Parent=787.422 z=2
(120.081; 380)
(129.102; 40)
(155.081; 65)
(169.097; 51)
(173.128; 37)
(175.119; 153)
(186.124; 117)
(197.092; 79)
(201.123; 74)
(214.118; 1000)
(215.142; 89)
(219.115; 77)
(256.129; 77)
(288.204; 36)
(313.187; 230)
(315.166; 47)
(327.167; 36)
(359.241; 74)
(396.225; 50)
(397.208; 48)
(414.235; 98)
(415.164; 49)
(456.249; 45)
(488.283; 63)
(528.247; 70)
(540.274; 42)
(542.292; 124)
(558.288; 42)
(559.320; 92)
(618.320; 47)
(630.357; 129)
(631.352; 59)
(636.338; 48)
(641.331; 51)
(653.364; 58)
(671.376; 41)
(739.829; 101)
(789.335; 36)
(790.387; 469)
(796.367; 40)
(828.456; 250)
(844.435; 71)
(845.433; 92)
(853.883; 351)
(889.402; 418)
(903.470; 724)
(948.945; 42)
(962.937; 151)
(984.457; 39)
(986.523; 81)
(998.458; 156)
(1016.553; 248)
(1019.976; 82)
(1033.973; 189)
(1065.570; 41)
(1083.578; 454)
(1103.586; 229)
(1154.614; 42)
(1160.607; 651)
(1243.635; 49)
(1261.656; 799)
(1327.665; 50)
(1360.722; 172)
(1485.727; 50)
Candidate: VNVTGSILC(cam)AAEAIR
Conf.: 0.99
Monoisotopic mass: 1572.8294 Da; Explained intensity: 60%; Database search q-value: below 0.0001
Assigned peaks:
175.119,y1+
288.204,y2+
359.241,y3+
488.283,y4+
559.320,y5+
630.357,y6+
790.387,y7+
903.470,y8+
1016.553,y9+
1103.586,y10+
1160.607,y11+
1261.656,y12+
1360.722,y13+
214.118,b2+
313.187,b3+
414.235,b4+
558.288,b6+
671.376,b7+
542.292,y5-NH3+
1243.635,y12-H2O+
197.092,b2-NH3+
396.225,b4-H2O+
397.208,b4-NH3+
540.274,b6-H2O+
653.364,b7-H2O+
186.124,a2+
173.128,int. VT-CO
201.123,int. VT
315.166,int. NVT
Probable second peptide in the scan: RDATTEDEDRFAAIDAFAAPGTPLNESLR (4+), giving y5+ 618.320, b7+ 789.335, y7+ 828.456, y9+ 986.523, y10+ 1083.578, y11+ 1154.614

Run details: The peptides come from proteins digested with trypsin. Acquired on Orbitrap Exploris 480 with HCD.